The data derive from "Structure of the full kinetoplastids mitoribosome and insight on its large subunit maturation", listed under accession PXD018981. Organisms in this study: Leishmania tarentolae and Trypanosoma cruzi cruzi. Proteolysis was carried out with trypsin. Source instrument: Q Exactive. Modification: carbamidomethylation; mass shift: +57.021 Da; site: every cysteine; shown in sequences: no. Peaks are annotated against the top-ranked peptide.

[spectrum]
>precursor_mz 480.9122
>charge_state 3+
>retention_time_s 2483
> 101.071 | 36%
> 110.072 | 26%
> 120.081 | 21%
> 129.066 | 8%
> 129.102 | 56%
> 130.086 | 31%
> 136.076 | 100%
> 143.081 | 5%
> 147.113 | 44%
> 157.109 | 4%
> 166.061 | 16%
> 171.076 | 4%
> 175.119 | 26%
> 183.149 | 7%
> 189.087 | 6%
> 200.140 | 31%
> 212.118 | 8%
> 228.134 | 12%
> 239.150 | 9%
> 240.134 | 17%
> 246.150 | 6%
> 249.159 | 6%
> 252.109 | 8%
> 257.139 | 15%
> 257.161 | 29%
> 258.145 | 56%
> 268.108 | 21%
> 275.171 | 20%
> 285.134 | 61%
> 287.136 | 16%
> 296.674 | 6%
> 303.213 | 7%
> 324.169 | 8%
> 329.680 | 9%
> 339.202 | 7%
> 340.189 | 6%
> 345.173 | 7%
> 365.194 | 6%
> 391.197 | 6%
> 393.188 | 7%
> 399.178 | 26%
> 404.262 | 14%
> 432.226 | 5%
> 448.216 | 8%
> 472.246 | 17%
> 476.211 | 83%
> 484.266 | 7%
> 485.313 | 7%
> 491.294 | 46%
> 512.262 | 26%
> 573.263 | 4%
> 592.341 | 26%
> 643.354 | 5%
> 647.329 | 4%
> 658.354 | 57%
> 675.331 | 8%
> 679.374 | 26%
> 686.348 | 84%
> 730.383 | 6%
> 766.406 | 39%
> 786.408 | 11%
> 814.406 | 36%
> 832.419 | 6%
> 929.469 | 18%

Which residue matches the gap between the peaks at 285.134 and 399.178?
Delta = 114.044; match: asparagine (N) (residue mass 114.043).

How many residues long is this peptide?
Its length is 12 residues.

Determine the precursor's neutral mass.
1439.715 Da, calculated as (m/z − 1.00728) × 3.

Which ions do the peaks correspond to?
175.119 (y1 +R), 303.213 (y2 +K), 404.262 (y3 +T), 491.294 (y4 +S), 246.150 (y4++), 592.341 (y5 +T), 296.674 (y5++), 679.374 (y6 +S), 340.189 (y6++), 766.406 (y7 +S), 929.469 (y8 +Y), 647.329 (y11++ +HNL), 285.134 (b2 +FH), 399.178 (b3 +N), 512.262 (b4 +L), 675.331 (b5 +Y), 157.109 (y1-H2O), 257.139 (a2), 484.266 (a4), 365.194 (internal-HNL), 391.197 (internal-NLY), 110.072 (imm. H), 120.081 (imm. F), 136.076 (imm. Y)

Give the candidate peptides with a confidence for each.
{"FHNLYSSTSTKR": 0.99}